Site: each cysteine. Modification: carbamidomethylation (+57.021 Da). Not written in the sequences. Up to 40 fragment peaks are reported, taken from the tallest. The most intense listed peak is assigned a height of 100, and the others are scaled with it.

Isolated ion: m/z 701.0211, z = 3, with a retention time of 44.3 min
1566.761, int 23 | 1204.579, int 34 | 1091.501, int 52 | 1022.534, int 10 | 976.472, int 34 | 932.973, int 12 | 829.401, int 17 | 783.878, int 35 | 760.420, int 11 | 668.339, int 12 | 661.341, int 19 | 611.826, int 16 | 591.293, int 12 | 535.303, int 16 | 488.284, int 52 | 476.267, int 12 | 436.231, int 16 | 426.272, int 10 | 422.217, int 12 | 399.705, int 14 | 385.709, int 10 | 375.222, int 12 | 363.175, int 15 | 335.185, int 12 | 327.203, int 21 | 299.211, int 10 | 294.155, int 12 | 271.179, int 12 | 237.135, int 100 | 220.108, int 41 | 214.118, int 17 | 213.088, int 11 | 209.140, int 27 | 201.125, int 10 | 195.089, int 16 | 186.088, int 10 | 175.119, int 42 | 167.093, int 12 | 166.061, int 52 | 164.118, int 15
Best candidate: VHGGAIPAGHLDFEPDLAER
Assignment confidence: confident
Close rivals: none
Formula: C93H141N27O29; Intensity explained: 63%; Cleavages seen: 11 of 19; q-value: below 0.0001; Precursor neutral mass: 2100.041 Da; Order taken from the database: V1-H2, G4-A5, P7-G9, E14-D16, L17-E19
Peak assignments: 167.093 int. HG-CO; 175.119 y1; 186.088 int. GGA; 195.089 int. HG; 209.140 a2; 213.088 int. PD; 237.135 b2; 294.155 b3; 363.175 int. PAGH; 422.217 b5; 488.284 y4; 535.303 b6; 591.293 int. PAGHLD; 760.420 b9; 783.878 y14²⁺; 829.401 y7; 932.973 y18²⁺; 976.472 y8; 1091.501 y9; 1204.579 y10; 1566.761 y14

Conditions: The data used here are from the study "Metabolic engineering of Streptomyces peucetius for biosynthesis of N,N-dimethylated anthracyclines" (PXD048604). The sample was taken from Streptomyces peucetius subsp. caesius. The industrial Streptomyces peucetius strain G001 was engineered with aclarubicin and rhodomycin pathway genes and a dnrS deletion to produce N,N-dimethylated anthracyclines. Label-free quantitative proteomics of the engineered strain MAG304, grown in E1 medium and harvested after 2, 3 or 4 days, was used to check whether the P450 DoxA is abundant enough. Digest: trypsin. MS instrument: Q Exactive HF | fragmentation: HCD.